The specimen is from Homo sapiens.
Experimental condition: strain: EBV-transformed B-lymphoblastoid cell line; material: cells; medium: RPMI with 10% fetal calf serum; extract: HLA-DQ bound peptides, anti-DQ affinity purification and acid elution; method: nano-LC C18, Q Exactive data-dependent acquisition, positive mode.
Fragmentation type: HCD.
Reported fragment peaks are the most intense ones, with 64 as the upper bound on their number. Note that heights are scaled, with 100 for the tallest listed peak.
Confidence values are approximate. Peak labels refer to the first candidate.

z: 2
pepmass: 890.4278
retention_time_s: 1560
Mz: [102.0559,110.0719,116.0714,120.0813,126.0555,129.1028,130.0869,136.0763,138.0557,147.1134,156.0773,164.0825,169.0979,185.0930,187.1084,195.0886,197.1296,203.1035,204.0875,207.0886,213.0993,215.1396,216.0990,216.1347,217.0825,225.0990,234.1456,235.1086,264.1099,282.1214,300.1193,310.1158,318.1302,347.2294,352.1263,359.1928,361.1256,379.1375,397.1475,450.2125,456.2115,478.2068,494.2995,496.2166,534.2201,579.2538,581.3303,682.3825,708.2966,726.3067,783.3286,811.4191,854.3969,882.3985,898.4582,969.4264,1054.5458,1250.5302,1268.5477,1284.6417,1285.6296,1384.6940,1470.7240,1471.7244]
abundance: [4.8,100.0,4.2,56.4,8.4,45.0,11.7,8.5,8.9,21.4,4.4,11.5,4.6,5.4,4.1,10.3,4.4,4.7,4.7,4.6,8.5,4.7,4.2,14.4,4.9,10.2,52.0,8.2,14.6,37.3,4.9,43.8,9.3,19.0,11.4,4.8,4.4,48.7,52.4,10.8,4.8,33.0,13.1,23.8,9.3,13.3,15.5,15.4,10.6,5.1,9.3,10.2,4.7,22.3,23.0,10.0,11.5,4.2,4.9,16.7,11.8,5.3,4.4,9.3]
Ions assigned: 102.06 imm(E), 110.07 imm(H), 120.08 imm(F), 129.10 y_1-H2O, 130.09 y_1-NH3, 147.11 y_1, 169.10 internal SV-H2O, 187.11 internal SV, 195.09 internal GH, 207.09 internal HS-H2O, 216.13 y_2-H2O, 217.08 internal SE, 225.10 internal HS, 234.15 y_2, 235.11 internal SF, 282.12 a_3, 300.12 internal SET-H2O, 310.12 b_3, 318.13 internal SET, 347.23 y_3, 379.14 b_4-H2O, 397.15 b_4, 478.21 b_5-H2O, 494.30 y_4, 496.22 b_5, 579.25 b_6-H2O, 581.33 y_5, 682.38 y_6, 708.30 b_7-H2O, 726.31 b_7, 783.33 b_8, 811.42 y_7, 854.40 a_9, 882.40 b_9, 898.46 y_8, 969.43 b_10, 1054.55 y_10, 1268.55 b_13-H2O, 1284.64 y_12, 1470.72 y_14
Peptide matches:
1. N[Deamidated]GHSVTEGVSETSFLSK [99%]
Chemical formula: C75H118N20O30
Error: +4.9 ppm
Bonds covered: 13 of 16
Residues whose order the peaks leave open: N1-H3, T6-E7